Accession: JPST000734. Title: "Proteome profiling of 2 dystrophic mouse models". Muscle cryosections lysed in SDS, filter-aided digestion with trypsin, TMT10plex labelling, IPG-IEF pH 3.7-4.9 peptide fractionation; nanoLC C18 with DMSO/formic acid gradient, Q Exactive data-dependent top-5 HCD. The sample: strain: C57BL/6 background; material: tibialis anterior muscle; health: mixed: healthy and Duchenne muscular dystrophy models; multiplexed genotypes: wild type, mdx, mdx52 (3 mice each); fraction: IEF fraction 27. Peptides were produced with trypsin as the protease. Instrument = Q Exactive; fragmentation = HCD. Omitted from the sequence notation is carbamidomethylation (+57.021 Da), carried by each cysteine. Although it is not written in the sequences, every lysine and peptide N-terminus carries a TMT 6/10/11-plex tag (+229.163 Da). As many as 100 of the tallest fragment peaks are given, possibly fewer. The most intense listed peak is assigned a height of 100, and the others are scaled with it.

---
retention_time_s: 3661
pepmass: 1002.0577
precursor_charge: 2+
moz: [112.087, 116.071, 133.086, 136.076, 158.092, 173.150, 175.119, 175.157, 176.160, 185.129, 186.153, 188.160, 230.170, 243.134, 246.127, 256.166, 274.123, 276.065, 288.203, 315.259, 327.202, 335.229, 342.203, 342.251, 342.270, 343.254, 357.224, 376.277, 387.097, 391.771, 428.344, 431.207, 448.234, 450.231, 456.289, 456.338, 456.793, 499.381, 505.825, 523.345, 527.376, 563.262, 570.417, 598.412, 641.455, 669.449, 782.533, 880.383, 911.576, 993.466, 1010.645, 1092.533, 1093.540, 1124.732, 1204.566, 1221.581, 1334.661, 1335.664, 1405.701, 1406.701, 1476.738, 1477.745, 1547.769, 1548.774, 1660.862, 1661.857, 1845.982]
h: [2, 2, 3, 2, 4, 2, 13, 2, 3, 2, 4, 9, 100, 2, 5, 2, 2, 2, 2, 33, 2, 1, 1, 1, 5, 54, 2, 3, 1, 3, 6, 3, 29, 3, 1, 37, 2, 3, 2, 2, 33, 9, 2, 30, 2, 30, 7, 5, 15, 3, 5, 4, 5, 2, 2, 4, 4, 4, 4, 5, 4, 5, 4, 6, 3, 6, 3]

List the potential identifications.
1) ILAAAIEVLSTEDCIR: 0.99

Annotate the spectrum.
{"y1": 175.119, "y2": 288.203, "y3": 448.234, "y4": 563.262, "y7": 880.383, "y8": 993.466, "y9": 1092.533, "y10": 1221.581, "y11": 1334.661, "y12": 1405.701, "y13": 1476.738, "y14": 1547.769, "y15": 1660.862, "b1": 343.254, "b2": 456.338, "b3": 527.376, "b4": 598.412, "b5": 669.449, "b6": 782.533, "b7": 911.576, "b8": 1010.645, "y1-NH3": 158.092, "y3-NH3": 431.207, "a1": 315.259, "a2": 428.344, "a3": 499.381, "a4": 570.417, "a5": 641.455, "internal LA": 185.129, "internal IE": 243.134, "internal CI-CO": 246.127, "internal LAA": 256.166, "internal CI": 274.123, "internal DC": 276.065, "internal LAAA": 327.202, "internal IEV": 342.203, "R-NH3 immonium": 112.087, "intact tag": 230.170, "y9 M+1": 1093.540, "y11 M+1": 1335.664, "y12 M+1": 1406.701, "y13 M+1": 1477.745, "y14 M+1": 1548.774, "y15 M+1": 1661.857}

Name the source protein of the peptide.
Probable proline--tRNA ligase, mitochondrial (Pars2, Q8CFI5), residues 347 to 362.

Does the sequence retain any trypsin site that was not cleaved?
None.

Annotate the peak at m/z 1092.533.
m/z 1092.533: y9, the last 9 residues (VLSTEDCIR), charge 1+.

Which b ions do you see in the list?
b1, b2, b3, b4, b5, b6, b7 and b8.